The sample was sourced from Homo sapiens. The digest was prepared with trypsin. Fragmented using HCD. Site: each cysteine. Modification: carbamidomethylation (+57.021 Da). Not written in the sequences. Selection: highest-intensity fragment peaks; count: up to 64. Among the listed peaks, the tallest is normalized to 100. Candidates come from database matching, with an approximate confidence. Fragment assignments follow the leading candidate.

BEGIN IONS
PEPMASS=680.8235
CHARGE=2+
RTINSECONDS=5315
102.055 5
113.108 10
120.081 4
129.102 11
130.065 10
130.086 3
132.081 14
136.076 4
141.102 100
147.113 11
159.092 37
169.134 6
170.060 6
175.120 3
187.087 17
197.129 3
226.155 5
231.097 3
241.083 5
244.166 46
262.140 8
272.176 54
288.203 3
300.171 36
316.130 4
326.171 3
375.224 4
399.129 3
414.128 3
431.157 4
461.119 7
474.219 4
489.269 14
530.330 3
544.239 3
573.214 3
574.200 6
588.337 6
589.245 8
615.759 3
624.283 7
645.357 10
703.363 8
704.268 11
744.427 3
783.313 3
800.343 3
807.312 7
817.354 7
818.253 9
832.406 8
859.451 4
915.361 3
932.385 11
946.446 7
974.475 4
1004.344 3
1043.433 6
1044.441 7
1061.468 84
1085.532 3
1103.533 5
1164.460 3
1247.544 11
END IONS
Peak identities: y9+ = 1061.468, a2+ = 272.176, imm W = 159.092, b2+ = 300.171, y4+ = 489.269, y1+ = 147.113, y10+ = 1247.544, y1-H2O+ = 129.102, y2+ = 262.140, y7+ = 832.406, y6+ = 703.363, y9-NH3+ = 1044.441, y10++ = 624.283, y8+ = 946.446, y5+ = 588.337, imm E = 102.055, y3+ = 375.224, y1-NH3+ = 130.086
Ranked matches:
#1 IWN[+0.9840]NEDVNLDK (0.95)
PTMs: deamidation on N3
Formula: C59H89N15O22
Monoisotopic mass: 1359.6307 Da
Precursor error: +1.3 ppm
Protein: Nucleolar protein 11 (NOL11, Q9H8H0)
Position in protein: 89-99
Species: Homo sapiens
Order not shown by the fragments: none
Further peaks fit a co-eluting peptide: EEEDDVDLELR [z=2] - y1+ = 175.120, y2+ = 288.203, y4+ = 530.330, y5+ = 645.357, y6+ = 744.427, y7+ = 859.451, y8+ = 974.475